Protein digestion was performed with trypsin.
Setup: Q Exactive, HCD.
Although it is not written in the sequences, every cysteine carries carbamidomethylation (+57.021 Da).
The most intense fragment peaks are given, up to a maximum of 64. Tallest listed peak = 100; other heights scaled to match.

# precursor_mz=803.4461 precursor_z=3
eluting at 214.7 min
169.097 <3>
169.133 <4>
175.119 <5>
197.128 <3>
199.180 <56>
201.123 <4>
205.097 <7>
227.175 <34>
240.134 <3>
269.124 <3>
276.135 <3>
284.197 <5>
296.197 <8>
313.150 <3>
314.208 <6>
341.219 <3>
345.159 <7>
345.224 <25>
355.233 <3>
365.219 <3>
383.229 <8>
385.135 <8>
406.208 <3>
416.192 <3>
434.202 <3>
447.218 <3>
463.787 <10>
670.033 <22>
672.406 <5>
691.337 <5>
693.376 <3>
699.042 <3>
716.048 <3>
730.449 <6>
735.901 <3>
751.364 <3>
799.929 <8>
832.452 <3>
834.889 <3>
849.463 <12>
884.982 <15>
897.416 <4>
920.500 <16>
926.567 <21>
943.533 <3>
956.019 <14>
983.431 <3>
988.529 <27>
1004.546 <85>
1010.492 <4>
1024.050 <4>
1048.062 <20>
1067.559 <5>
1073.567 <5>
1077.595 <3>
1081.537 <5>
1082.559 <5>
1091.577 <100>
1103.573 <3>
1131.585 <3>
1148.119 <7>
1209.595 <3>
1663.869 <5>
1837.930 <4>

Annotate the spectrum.
175.12 [y(1) +R], 345.22 [y(3) +GL], 672.41 [y(6) +LVD], 943.53 [y(8) +RD], 735.90 [y(13)^2], 799.93 [y(14)^2 +Q], 849.46 [y(15)^2 +V], 884.98 [y(16)^2 +A], 920.50 [y(17)^2 +A], 956.02 [y(18)^2 +A], 1004.55 [y(19)^2 +P], 1048.06 [y(20)^2 +S], 699.04 [y(20)^3], 1091.58 [y(21)^2 +S], 1148.12 [y(22)^2 +L], 227.18 [b(2) +LL], 314.21 [b(3) +S], 296.20 [b(3)-H2O], 383.23 [b(4)-H2O], 199.18 [a(2)], 169.10 [int. PA], 201.12 [int. LS], 240.13 [int. PAA]

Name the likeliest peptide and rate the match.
{"LLSSPAAAVQAVELDRDLVDGLR": "almost certain, 99%"}